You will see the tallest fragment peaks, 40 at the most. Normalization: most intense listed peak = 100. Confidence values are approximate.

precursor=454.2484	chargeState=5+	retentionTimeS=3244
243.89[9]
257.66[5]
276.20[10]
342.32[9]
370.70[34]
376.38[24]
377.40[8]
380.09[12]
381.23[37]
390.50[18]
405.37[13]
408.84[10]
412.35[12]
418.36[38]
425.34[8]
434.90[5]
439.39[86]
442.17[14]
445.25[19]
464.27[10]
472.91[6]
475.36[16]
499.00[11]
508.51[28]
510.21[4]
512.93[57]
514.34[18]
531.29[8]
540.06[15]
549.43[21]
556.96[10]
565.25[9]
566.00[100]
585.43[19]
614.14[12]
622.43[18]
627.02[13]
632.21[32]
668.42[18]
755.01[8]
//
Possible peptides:
  (+229.16)-FHPEHFLDAQGHFVK(+229.16): confident
PTMs: a TMT 6/10/11-plex tag on the N-terminus and a TMT 6/10/11-plex tag on K15
Elemental formula: C102[13C]8H157N25[15N]2O25
Mass error: +0.1 ppm
Cleavages seen: 11 of 14
Residues whose order the peaks leave open: F1-H2, P3-E4, H12-F13
Matched peaks:
b2++ 257.66
b4++ 370.70
y1+ 376.38
y5++ 408.84
b8+++ 418.36
b5++ 439.39
b9+++ 442.17
y6++ 472.91
y2+ 475.36
y7++ 508.51
y11+++ 510.21
b6++ 512.93
b2+ 514.34
y8++ 566.00
y3+ or y9++ 622.43
b8++ 627.02
b11++ 755.01

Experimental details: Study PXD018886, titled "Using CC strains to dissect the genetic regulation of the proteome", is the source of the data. The biological material was derived from Mus musculus. Liver proteomes from male and female mice of 58 Collaborative Cross inbred strains were profiled to study genetic and sex regulation of protein abundance and map protein QTLs. Samples were multiplexed in twelve TMT11plex sets with a pooled reference channel, each fractionated before LC-MS/MS. Sample details: material: liver; strain: Collaborative Cross inbred strains (mixed); mixed: 10 Collaborative Cross mice of both sexes plus pooled reference channel. Proteins were proteolysed with trypsin. The peptide ions were fragmented by CID; the mass spectrometer was Orbitrap Fusion Lumos. The fragment scans are low resolution (about ±0.5 m/z).